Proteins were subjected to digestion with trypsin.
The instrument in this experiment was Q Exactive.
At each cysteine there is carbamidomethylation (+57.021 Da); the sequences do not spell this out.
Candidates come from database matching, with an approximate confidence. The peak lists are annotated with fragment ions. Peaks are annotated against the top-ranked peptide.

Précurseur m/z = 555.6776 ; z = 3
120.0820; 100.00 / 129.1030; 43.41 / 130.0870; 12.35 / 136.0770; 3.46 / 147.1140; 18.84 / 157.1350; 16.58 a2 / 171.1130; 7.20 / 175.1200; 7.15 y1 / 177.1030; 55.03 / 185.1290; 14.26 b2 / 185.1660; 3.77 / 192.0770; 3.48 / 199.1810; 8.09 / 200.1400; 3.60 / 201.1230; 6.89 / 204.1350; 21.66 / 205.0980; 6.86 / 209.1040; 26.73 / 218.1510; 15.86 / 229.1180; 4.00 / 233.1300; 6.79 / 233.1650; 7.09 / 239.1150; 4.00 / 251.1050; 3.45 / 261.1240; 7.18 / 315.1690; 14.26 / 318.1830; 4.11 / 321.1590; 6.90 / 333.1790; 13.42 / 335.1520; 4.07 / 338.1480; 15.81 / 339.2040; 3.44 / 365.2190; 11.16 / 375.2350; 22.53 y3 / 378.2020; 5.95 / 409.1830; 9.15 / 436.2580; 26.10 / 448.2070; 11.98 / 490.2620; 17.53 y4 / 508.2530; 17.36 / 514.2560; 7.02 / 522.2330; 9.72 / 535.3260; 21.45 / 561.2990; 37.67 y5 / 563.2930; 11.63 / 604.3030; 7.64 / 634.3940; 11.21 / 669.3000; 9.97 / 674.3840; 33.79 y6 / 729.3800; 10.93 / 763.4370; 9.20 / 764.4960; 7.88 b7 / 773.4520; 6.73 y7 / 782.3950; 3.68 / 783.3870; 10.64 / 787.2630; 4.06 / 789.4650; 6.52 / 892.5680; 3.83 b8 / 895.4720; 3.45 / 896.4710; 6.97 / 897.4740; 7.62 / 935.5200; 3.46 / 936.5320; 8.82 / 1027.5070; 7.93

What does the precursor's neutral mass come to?
1664.011 Da, from (m/z − 1.00728) × 3.

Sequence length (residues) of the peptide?
It has 15 residues.

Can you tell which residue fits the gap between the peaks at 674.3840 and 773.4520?
Gap 99.0680: valine (V), residue mass 99.0684.

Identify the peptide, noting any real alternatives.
{"ALIKPLQQVLAN(deam)SLR": 0.99}

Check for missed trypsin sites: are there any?
No missed sites.

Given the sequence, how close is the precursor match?
The theoretical value, m/z 555.6734, yields a relative error of +7.5 ppm.

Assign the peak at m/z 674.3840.
The peak at m/z 674.3840 is the ion y6, which here means the last 6 residues (LANSLR), charge 1+.